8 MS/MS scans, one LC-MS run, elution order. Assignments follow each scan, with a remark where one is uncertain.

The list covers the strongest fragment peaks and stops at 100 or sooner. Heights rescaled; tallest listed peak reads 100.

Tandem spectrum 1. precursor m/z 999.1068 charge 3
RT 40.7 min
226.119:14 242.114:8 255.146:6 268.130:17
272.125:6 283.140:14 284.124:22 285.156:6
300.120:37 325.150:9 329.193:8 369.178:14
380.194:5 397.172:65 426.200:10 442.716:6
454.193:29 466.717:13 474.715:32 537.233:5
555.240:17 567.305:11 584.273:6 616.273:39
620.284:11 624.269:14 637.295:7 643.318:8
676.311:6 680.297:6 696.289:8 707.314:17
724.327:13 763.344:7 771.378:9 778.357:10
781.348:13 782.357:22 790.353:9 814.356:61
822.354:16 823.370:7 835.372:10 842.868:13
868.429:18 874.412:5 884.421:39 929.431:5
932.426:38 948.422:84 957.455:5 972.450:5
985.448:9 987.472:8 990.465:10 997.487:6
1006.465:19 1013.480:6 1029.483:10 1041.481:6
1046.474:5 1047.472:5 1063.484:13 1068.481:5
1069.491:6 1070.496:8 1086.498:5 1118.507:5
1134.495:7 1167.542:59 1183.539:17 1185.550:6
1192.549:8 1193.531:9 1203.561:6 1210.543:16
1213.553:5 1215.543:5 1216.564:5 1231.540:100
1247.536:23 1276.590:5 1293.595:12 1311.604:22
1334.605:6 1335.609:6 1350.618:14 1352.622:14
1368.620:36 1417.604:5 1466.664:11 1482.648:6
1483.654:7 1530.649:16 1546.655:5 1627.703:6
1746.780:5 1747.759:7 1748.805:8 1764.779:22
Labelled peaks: y3 +GPR 329.193, y10 932.426, y10 2+ 466.717, y13 +P(+15.99)GE 1231.540, y13 2+ 616.273, y15 +GE 1417.604, y16 +P(+15.99) 1530.649, y17 +P 1627.703, y17 2+ 814.356, y18 2+ +G 842.868, b3 +GPP(+15.99) 268.130, b4 +G 325.150, b8 637.295, b9 +S 724.327, b10 +G 781.348, b12 +PQ 1006.465, b13 +G 1063.484, b14 +F 1210.543, b15 +T 1311.604, b16 +G 1368.620, b20 1764.779, y2-NH3 255.146, y10-CH4SO 868.429, y13-CH4SO 1167.542, y13-CH4SO 2+ 584.273, y17-CH4SO 2+ 782.357, b10-H2O 763.344, b14-H2O 1192.549, b14-NH3 1193.531, b15-H2O 1293.595, b16-H2O 1350.618, b20-H2O 1746.780, b20-NH3 1747.759, GPA internal 226.119, SGP internal 242.114, GPQ internal 283.140, P(+15.99)GE internal 300.120, TGPP(+15.99) internal 369.178, PP(+15.99)GE internal 397.172
Best hit: GPP(+15.99)GPAGSSGPQGFTGPP(+15.99)GEP(+15.99)GEAGASGP(+15.99)M(+15.99)GPR
Confidence: fair
Lower-ranked matches: n/a

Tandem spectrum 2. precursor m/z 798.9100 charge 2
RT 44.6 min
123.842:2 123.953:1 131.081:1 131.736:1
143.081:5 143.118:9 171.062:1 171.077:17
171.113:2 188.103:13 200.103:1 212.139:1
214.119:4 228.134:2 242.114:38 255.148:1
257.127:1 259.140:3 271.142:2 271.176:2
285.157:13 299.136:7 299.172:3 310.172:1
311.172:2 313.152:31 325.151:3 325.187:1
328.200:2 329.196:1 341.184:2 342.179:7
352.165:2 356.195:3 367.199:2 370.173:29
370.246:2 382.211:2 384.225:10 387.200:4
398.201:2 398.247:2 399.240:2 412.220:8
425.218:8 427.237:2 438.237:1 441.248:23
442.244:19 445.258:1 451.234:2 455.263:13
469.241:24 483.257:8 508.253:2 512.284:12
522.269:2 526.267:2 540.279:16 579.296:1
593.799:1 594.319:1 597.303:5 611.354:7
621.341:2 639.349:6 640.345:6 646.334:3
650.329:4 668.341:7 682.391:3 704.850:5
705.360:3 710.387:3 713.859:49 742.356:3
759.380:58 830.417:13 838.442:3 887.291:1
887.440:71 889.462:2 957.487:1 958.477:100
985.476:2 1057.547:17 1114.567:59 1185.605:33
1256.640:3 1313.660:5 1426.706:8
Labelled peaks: y3 +GPR 329.196, y4 +P(+15.99) 442.244, y6 +GF 646.334, y7 +P(+15.99) 759.380, y8 +A 830.417, y9 +G 887.440, y10 +A 958.477, y11 +V 1057.547, y12 +G 1114.567, y13 +A 1185.605, y16 +PGS 1426.706, y16 2+ 713.859, b2 +GL 171.113, b4 +PG 325.187, b5 +S 412.220, b6 +A 483.257, b7 +G 540.279, b8 +V 639.349, b9 +A 710.387, b11 +GA 838.442, y2-NH3 255.148, y4-NH3 425.218, y7-NH3 742.356, y16-H2O 2+ 704.850, b7-H2O 522.269, b8-H2O 621.341, a2 143.118, a5 384.225, a6 455.263, a7 512.284, a8 611.354, a9 682.391, P(+15.99)G-CO internal 143.081, P(+15.99)G internal 171.077, AGA internal 200.103, AGV internal 228.134, PGS internal 242.114, GVAG internal 285.157, GAP(+15.99)G internal 299.136, AGVA internal 299.172, PGSA internal 313.152, PGSAG internal 370.173, PGSAGV internal 469.241
Best hit: GLPGSAGVAGAP(+15.99)GFP(+15.99)GPR
Confidence: fair
Lower-ranked matches: n/a

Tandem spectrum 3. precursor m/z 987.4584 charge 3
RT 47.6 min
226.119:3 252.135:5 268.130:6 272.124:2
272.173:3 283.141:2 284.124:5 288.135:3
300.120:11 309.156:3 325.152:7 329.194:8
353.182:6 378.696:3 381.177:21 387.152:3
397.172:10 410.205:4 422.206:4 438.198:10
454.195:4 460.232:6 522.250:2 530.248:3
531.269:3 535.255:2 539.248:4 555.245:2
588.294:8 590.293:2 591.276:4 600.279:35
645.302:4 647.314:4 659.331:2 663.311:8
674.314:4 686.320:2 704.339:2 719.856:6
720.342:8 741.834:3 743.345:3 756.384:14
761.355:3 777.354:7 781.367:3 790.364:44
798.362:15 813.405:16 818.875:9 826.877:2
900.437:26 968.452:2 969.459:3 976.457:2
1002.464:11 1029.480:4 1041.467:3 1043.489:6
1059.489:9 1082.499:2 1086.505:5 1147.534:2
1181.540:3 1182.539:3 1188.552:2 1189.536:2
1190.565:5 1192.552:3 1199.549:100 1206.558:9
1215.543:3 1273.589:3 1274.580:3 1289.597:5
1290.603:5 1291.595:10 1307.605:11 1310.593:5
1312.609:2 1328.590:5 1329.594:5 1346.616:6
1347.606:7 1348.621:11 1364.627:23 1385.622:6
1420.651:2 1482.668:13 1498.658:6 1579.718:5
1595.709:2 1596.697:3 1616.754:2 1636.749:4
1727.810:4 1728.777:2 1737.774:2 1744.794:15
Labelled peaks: y2 +PR 272.173, y3 +G 329.194, y4 +M 460.232, y13 1199.549, y13 2+ 600.279, y14 +E 1328.590, y15 +G 1385.622, y16 +P 1482.668, y16 2+ 741.834, y17 +P 1579.718, y17 2+ 790.364, y18 +G 1636.749, y18 2+ 818.875, y19 +T 1737.774, b3 +GPP 252.135, b4 +G 309.156, b8 647.314, y13-H2O 1181.540, y13-H2O 2+ 591.276, y14-H2O 1310.593, GPQ internal 283.141, PGE internal 284.124, TGPP internal 353.182, PPGE internal 381.177, PGEPG internal 438.198, PPGEPG internal 535.255, y13-H2O iso1 1182.539, y14 iso1 1329.594
Best hit: GPPGPPGSSGPQGFTGPPGEPGEAGSSGPMGPR via the M+3 peak
Confidence: good
Lower-ranked matches: n/a
Modified residues: none; Calculated mass: 2956.3410 Da; Matched intensity: 44%

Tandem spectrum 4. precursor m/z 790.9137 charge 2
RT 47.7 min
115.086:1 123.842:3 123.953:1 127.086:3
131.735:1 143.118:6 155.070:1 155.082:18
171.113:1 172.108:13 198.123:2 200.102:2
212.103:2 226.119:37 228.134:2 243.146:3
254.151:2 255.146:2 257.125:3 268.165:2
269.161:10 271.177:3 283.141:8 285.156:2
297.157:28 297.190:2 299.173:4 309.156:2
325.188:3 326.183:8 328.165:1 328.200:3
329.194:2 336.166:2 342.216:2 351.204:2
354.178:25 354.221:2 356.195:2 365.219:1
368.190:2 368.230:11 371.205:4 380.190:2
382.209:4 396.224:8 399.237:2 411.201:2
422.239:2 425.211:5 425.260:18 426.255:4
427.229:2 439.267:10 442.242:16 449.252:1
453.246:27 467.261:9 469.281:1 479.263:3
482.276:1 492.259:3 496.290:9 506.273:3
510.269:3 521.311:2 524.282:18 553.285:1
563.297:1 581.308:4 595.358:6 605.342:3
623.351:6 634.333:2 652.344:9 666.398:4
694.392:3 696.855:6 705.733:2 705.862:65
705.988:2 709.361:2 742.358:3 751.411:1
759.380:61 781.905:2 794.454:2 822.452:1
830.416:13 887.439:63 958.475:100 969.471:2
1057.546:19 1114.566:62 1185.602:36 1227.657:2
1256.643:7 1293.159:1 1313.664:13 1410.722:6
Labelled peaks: y3 +GPR 329.194, y4 +P(+15.99) 442.242, y7 +P(+15.99)GF 759.380, y8 +A 830.416, y9 +G 887.439, y10 +A 958.475, y11 +V 1057.546, y12 +G 1114.566, y13 +L 1227.657, b3 +GAA 200.102, b4 +G 257.125, b5 +P 354.178, b6 +L 467.261, b7 +G 524.282, b8 +V 623.351, b9 +A 694.392, b10 +G 751.411, b11 +A 822.452, y2-NH3 255.146, y4-NH3 425.211, y7-NH3 742.358, b5-H2O 336.166, b6-H2O 449.252, b7-H2O 506.273, b8-H2O 605.342, a3 172.108, a5 326.183, a6 439.267, a7 496.290, a8 595.358, a9 666.398, a11 794.454, prec-H2O 2+ 781.905, GP-CO internal 127.086, LG-CO internal 143.118, GP internal 155.082, LG internal 171.113, AGP internal 226.119, GVA internal 228.134, GPL internal 268.165, GVAG internal 285.156, AAGP internal 297.157, VAGA internal 299.173, GPLG internal 325.188
Best hit: GAAGPLGVAGAP(+15.99)GFP(+15.99)GPR
Confidence: fair
Lower-ranked matches: n/a

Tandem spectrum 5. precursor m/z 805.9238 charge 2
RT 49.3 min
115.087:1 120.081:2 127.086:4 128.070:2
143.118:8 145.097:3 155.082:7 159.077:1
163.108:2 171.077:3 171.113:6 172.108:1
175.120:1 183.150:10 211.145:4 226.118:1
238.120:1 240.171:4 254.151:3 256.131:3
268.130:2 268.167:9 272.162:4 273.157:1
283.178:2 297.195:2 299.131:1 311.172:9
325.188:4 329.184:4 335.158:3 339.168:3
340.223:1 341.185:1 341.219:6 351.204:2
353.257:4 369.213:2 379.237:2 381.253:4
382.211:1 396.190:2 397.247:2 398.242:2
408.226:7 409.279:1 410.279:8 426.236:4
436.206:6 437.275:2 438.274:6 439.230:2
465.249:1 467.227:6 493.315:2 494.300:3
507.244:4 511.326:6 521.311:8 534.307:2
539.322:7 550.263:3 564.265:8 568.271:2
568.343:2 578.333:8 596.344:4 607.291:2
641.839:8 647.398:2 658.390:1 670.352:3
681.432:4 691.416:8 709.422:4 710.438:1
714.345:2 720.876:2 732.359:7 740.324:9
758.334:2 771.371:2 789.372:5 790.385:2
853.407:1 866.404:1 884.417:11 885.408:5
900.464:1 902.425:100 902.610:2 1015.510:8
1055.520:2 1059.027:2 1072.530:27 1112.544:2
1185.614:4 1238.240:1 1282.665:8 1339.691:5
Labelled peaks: none
Best hit: unknown

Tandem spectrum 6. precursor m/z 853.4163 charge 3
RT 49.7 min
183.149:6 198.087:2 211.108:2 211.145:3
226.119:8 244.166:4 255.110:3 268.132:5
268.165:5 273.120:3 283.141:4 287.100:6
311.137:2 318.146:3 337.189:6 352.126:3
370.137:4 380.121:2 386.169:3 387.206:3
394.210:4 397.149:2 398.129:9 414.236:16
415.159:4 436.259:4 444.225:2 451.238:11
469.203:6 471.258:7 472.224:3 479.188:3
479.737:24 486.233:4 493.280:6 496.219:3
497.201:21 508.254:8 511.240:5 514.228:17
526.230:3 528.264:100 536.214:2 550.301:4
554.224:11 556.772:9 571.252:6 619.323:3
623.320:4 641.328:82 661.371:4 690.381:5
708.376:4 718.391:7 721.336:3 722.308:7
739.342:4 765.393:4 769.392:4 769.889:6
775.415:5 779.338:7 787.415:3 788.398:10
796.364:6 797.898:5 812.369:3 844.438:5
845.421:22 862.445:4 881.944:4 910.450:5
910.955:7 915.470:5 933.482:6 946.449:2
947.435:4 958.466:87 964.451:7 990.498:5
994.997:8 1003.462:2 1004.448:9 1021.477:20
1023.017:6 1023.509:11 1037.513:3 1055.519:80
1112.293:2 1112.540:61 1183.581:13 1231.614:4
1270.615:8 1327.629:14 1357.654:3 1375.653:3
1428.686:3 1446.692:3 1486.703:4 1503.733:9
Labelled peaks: none
Best hit: unknown

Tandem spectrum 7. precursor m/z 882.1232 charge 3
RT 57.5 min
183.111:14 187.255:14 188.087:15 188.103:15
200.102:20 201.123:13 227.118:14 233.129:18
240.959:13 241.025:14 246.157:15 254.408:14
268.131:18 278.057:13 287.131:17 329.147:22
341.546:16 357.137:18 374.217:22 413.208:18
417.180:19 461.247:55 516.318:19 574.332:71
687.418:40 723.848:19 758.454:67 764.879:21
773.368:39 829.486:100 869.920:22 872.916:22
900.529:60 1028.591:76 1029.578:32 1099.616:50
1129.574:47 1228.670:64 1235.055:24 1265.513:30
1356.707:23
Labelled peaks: y2 +AR 246.157, y3 +Q 374.217, y4 +S 461.247, y5 +L 574.332, y6 +I 687.418, y7 +A 758.454, y8 +A 829.486, y9 +A 900.529, y10 +Q 1028.591, y11 +A 1099.616, y12 +E 1228.670, b12 1129.574, LS-H2O internal 183.111, AQ internal 200.102, LS internal 201.123, AQE internal 329.147
Best hit: FGQSGGDKGPVVSAQEAQAAAILSQAR via the M+1 peak
Confidence: firm
Lower-ranked matches: n/a
Modified residues: none; Calculated mass: 2642.3412 Da; Matched intensity: 60%

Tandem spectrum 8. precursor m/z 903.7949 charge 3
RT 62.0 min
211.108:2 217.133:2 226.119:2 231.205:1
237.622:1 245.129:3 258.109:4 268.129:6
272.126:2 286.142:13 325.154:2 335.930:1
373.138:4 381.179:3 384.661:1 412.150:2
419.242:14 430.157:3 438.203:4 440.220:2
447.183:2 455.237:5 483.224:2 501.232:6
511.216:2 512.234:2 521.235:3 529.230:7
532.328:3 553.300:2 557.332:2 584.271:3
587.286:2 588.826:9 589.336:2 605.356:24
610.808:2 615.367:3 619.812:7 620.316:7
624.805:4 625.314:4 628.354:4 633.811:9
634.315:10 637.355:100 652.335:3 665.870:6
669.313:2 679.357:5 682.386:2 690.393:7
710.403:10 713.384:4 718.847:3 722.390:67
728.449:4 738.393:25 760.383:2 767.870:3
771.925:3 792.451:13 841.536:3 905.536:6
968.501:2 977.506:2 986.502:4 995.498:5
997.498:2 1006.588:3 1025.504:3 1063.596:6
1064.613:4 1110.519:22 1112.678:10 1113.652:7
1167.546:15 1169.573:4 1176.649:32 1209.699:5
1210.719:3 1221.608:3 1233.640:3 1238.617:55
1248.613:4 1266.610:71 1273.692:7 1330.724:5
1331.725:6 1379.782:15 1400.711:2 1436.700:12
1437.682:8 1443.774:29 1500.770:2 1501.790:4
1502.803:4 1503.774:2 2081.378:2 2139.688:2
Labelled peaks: y3 +PFR 419.242, y4 +L 532.328, y5 +M(+15.99) 679.357, y6 +L 792.451, y7 +I 905.536, y8 +T 1006.588, y9 +G 1063.596, y10 +P(+15.99) 1176.649, y10 2+ 588.826, y11 +P 1273.692, y11 2+ 637.355, y12 +G 1330.724, y12 2+ 665.870, y13 +P(+15.99) 1443.774, y13 2+ 722.390, y14 2+ +V 771.925, y19 2+ 986.502, b7 625.314, b8 +I 738.393, b11 +P(+15.99)GS 995.498, b12 +D 1110.519, b13 +G 1167.546, b13 2+ 584.271, b14 +V 1266.610, b14 2+ 633.811, b16 +P(+15.99)G 1436.700, b16 2+ 718.847, y5-CH4SO 615.367, y6-CH4SO 728.449, y7-CH4SO 841.536, y11-CH4SO 1209.699, y11-CH4SO 2+ 605.356, y11-H2O 2+ 628.354, y13-CH4SO 1379.782, y13-CH4SO 2+ 690.393, y13-H2O 2+ 713.384, y19-H2O 2+ 977.506, b14-H2O 1248.613, b14-H2O 2+ 624.805, a8 710.403, a14 1238.617, PP(+15.99) internal 211.108, PF-CO internal 217.133, PF internal 245.129, P(+15.99)GS internal 258.109, P(+15.99)GP internal 268.129, DGV internal 272.126, GPP(+15.99)G internal 325.154, P(+15.99)GSD internal 373.138, P(+15.99)GPP(+15.99) internal 381.179, P(+15.99)GSDG internal 430.157, P(+15.99)GPP(+15.99)G internal 438.203, P(+15.99)GRAG internal 455.237, P(+15.99)GSDGV internal 529.230, b14 2+ iso1 634.315, y12 iso1 1331.725
Best hit: GP(+15.99)P(+15.99)GRAGIP(+15.99)GSDGVP(+15.99)GPP(+15.99)GTILM(+15.99)LPFR
Confidence: tentative
Lower-ranked matches: n/a

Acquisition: The sample: material: bone; organism: Xiphias gladius (swordfish); extract: EDTA-decalcified, heat-gelatinized collagen, trypsin digest. Digestion was done with trypsin. Instrument: Q Exactive (fragmentation by HCD).